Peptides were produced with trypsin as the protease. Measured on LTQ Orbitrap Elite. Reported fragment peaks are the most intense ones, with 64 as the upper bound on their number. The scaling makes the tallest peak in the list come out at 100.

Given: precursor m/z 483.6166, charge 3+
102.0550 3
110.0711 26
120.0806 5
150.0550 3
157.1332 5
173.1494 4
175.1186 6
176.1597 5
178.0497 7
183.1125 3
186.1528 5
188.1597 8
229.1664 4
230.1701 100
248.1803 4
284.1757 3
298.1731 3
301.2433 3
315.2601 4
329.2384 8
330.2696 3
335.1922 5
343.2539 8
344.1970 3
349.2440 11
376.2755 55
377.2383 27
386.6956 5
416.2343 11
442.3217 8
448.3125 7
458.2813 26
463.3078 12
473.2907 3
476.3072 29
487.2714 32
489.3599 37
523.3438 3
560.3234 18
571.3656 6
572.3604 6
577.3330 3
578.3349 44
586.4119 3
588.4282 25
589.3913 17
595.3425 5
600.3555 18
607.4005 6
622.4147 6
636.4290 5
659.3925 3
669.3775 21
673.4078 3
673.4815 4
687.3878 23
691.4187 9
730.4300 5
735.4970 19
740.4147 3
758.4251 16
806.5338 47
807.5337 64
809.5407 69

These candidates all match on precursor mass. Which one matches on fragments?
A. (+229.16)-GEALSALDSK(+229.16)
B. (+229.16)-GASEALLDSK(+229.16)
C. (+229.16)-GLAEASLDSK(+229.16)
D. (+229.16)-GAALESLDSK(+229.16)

Result: A, (+229.16)-GEALSALDSK(+229.16). b and y ions matched in the spectrum: 9 for A, 5 for B, 6 for C and 5 for D.

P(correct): 99%
Explained peaks: whole tag = 230.1701, y1 = 376.2755, y3 = 578.3349, b3 = 487.2714, b5 = 687.3878, b5-H2O = 669.3775, y3-H2O = 560.3234, b4 = 600.3555, b6 = 758.4251, y2 = 463.3078, b2 = 416.2343, y4 = 691.4187, a4 = 572.3604, a6 = 730.4300, b6-H2O = 740.4147, E immonium = 102.0550, y4-H2O = 673.4078, a5 = 659.3925